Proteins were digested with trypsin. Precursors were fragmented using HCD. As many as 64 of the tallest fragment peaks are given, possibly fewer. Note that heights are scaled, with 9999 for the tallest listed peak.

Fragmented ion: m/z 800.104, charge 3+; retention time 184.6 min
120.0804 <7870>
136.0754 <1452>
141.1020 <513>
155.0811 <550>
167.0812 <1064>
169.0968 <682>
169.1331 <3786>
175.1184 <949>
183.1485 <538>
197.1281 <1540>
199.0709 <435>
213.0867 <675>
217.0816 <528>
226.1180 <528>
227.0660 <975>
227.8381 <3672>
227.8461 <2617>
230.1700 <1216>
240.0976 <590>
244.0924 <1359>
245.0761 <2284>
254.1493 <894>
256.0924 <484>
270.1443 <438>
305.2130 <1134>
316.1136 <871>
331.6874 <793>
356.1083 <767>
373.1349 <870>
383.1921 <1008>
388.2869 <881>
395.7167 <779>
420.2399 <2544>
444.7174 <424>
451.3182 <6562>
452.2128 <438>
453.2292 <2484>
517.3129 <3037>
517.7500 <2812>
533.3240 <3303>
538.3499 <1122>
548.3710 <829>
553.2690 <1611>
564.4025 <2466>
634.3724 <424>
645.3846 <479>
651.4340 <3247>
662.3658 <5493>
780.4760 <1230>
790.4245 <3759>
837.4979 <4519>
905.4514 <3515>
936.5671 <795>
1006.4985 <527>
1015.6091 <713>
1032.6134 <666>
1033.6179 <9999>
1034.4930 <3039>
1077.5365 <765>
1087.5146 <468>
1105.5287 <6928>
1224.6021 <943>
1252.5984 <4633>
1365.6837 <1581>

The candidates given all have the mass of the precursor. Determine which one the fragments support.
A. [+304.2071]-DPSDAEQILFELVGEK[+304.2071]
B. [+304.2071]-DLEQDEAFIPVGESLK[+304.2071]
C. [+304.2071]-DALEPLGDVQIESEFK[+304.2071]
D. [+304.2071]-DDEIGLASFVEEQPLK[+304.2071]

[+304.2071]-DLEQDEAFIPVGESLK[+304.2071], candidate B. Matches among the b and y ions: 2 for A, 17 for B, 2 for C and 3 for D.

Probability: 99%
Peak annotations:
120.0804: immonium F
169.1331: int(PV-CO)
197.1281: int(PV)
199.0709: int(ES-H2O)
217.0816: int(ES)
227.0660: int(DE-H2O)
244.0924: int(QD)
245.0761: int(DE)
254.1493: int(PVG)
305.2130: whole tag
316.1136: int(DEA)
373.1349: int(EQD)
383.1921: int(PVGE)
420.2399: b1+
451.3182: y1+
517.3129: y7++
533.3240: b2+
564.4025: y2+
634.3724: a3+
651.4340: y3+
662.3658: b3+
780.4760: y4+
790.4245: b4+
837.4979: y5+
905.4514: b5+
936.5671: y6+
1006.4985: a6+
1015.6091: y7-H2O+
1033.6179: y7+
1034.4930: b6+
1077.5365: a7+
1087.5146: b7-H2O+
1105.5287: b7+
1224.6021: a8+
1252.5984: b8+
1365.6837: b9+